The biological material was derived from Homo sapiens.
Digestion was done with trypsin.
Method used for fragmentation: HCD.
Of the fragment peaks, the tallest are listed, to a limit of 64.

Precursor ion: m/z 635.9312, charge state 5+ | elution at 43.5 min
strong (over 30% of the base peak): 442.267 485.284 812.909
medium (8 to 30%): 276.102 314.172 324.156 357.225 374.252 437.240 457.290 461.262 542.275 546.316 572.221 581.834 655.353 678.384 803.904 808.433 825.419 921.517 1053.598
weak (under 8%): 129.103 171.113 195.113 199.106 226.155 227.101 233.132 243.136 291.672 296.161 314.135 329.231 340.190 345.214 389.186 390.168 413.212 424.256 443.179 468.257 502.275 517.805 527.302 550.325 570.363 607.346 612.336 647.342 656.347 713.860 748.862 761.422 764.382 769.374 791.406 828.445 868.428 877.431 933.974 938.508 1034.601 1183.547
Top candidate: RSLQPPELIGAM(+15.99)LEPTDEEPKEEKPPTK, 99%
Modifications: oxidation on M12 | Chemical formula: C138H227N35O48S | Intensity explained: 88% | From protein: X antigen family member 2 (XAGE2, Q96GT9) | Protein positions: 15-42 | Observed mass: 3174.620 Da | Order not shown by the fragments: R1-L3, P6-E7, P20-K21, P26-K28
Assignments: y3 345.214 | y4 442.267 | y5 570.363 | y7 828.445 | y9 1053.598 | y9^2 527.302 | y11^2 656.347 | y12^2 713.860 | y13^2 764.382 | y14^2 812.909 | y14^3 542.275 | y15^2 877.431 | y16^2 933.974 | b3 357.225 | b4 485.284 | b5^2 291.672 | b7 808.433 | b8 921.517 | b8^2 461.262 | b9 1034.601 | b9^2 517.805 | b10^2 546.316 | b11^2 581.834 | b12^2 655.353 | y1-18 129.103 | y4-18 424.256 | y11-18^2 647.342 | y14-18^2 803.904 | y15-18^2 868.428 | b4-17 468.257 | b7-17 791.406 | a3 329.231 | a4 457.290 | internal IG 171.113 | internal PP 195.113 | internal PT 199.106 | internal PK 226.155 | internal PE 227.101 | internal EL 243.136 | internal GAM(+15.99) 276.102 | internal PPT 296.161 | internal PTD 314.135 | internal PPE 324.156 | internal PEL 340.190 | internal IGAM(+15.99) 389.186 | internal M(+15.99)LE 390.168 | internal PPEL 437.240 | internal EPTD 443.179 | internal PPELI 550.325 | internal PTDEE 572.221 | internal PPELIG 607.346 | internal PKEEK 612.336